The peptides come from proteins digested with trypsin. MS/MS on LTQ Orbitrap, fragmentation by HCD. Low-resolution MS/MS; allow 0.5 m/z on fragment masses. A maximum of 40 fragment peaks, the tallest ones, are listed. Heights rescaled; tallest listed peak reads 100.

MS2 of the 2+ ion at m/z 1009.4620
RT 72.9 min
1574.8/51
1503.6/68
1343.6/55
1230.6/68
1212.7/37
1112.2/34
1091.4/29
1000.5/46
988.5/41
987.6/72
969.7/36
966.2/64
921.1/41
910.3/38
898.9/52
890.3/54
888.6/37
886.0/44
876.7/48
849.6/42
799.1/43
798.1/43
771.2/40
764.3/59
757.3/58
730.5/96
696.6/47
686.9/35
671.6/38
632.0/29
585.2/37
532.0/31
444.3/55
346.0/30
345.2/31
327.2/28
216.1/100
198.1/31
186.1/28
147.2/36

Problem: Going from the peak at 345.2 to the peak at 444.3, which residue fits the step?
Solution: A difference of 99.1 is observed; it matches valine (V), residue mass 99.1.

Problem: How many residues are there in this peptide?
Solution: Number of residues: 17.

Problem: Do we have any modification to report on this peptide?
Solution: Yes, as follows: carbamidomethylation on C6, carbamidomethylation on C11 and carbamidomethylation on C15.

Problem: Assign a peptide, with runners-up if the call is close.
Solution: NTEVAC[Carbamidomethyl]LENPC[Carbamidomethyl]PLNC[Carbamidomethyl]VK (confidence 0.99)

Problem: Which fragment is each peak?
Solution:
147.2	y1+
198.1	b2-H2O+
216.1	b2+
327.2	b3-H2O+
345.2	b3+
444.3	b4+
730.5	y6+
890.3	y7+
987.6	y8+
988.5	y8+ isotope
1000.5	parent-H2O++
1230.6	y10+
1343.6	y11+
1503.6	y12+
1574.8	y13+